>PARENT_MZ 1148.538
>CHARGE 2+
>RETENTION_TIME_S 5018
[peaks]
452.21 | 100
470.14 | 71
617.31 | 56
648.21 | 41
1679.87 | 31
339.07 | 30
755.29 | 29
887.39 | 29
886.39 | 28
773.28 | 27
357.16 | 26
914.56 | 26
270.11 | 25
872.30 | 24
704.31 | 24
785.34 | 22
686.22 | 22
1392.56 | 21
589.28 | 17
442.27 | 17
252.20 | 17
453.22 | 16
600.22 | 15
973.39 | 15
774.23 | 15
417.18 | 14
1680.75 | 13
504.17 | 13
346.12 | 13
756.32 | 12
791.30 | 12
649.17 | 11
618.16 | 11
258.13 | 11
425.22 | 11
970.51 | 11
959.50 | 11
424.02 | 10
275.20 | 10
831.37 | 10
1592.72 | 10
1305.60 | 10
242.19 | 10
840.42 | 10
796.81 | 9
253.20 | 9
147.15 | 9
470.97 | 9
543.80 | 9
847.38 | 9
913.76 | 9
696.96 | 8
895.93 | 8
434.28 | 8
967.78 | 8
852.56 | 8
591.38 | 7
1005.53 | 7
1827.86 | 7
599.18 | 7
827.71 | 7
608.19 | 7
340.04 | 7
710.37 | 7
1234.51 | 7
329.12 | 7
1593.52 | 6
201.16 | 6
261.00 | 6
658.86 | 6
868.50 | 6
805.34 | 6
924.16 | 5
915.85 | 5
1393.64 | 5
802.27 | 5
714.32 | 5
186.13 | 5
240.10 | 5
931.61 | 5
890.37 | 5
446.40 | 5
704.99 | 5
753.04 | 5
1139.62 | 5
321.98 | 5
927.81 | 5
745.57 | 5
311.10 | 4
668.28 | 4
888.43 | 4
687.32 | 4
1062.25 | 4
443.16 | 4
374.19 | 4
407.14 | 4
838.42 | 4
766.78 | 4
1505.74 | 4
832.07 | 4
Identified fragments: y1+ 147.15 | y2+ 275.20 | y3+ 346.12 | y4+ 417.18 | y5+ 504.17 | y6+ 591.38 | y7+ 648.21 | y8+ 785.34 | y9+ 872.30 | y10+ 959.50 | y13+ 1234.51 | y14+ 1305.60 | y15+ 1392.56 | y15++ 696.96 | y16+ 1505.74 | y17+ 1592.72 | y17++ 796.81 | y18+ 1679.87 | y18++ 840.42 | y20++ 970.51 | b2+ 270.11 | b3+ 357.16 | b4+ 470.14 | b5+ 617.31 | b6+ 704.31 | b7+ 791.30 | y2-NH3+ 258.13 | y18-H2O++ 831.37 | b2-H2O+ 252.20 | b3-H2O+ 339.07 | b4-H2O+ 452.21 | b5-H2O+ 599.18 | b5-NH3+ 600.22 | b6-H2O+ 686.22 | b7-H2O+ 773.28 | b8-H2O+ 886.39 | b8-NH3+ 887.39 | b9-H2O+ 973.39 | a2+ 242.19 | a4+ 442.27 | a5+ 589.28 | p-H2O++ 1139.62 | b4-H2O+ 13C 453.22 | b4+ 13C 470.97 | b5+ 13C 618.16 | y7+ 13C 649.17 | b6-H2O+ 13C 687.32 | b7-H2O+ 13C 774.23 | b8-NH3+ 13C 888.43 | y15+ 13C 1393.64 | y17+ 13C 1593.52 | y18+ 13C 1680.75
Suggested sequence: [Carbamidomethyl]-DPSLFSSLSASSTSSHGSSAAQK
Confidence in the match: moderate
Neutral mass: 2295.061 Da

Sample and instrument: The sample was digested using trypsin. For these spectra the fragmentation method was HCD. Low-resolution MS/MS; allow 0.5 m/z on fragment masses.